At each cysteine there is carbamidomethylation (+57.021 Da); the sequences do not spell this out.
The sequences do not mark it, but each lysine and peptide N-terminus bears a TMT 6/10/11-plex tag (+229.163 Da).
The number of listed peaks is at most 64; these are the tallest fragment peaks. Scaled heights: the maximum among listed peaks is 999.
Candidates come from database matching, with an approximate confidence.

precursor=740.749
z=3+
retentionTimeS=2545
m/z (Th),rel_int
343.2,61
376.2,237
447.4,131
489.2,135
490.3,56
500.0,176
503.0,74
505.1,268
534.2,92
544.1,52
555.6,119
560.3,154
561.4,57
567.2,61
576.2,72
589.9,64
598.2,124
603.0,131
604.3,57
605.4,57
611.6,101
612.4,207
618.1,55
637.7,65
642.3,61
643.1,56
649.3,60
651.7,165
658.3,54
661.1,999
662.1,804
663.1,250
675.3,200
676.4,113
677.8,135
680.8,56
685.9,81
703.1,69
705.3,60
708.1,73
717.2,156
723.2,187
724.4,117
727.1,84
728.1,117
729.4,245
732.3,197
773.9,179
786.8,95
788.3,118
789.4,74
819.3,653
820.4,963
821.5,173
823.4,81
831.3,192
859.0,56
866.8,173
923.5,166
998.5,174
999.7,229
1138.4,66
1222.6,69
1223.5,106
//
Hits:
  RNDYDDTIPILDALK [99%]
Modified residues: only the fixed ones; Calculated mass: 2219.2203 Da; Neutral mass: 2219.225 Da
Labelled peaks: {"y1": 376.2, "b5²⁺": 447.4, "y2": 489.2, "y2+i": 490.3, "y3": 560.3, "y3+i": 561.4, "b3-NH3": 598.2, "b8²⁺": 611.6, "b9-NH3²⁺ or b9-H2O²⁺": 651.7, "y4-NH3": 658.3, "y4": 675.3, "y4+i": 676.4, "b10²⁺": 717.2, "y5": 788.3, "y5+i": 789.4, "b12²⁺": 831.3, "b13²⁺": 866.8, "y7": 998.5, "b8": 1222.6}

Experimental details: The biological material was derived from Homo sapiens. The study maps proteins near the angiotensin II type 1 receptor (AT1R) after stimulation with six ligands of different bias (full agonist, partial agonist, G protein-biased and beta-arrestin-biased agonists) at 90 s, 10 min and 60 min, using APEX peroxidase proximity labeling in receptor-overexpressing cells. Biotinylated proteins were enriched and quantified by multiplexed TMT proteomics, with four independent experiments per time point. Sample conditions: material: cells (streptavidin-enriched proximity-labeled proteins); genotype: doxycycline-inducible AT1R-APEX overexpression; extract: biotin-streptavidin enrichment; method: TMT multiplexed labeling, Orbitrap. Proteins were subjected to digestion with trypsin. The experiment used CID for fragmentation. Fragment tolerance: 0.5 m/z.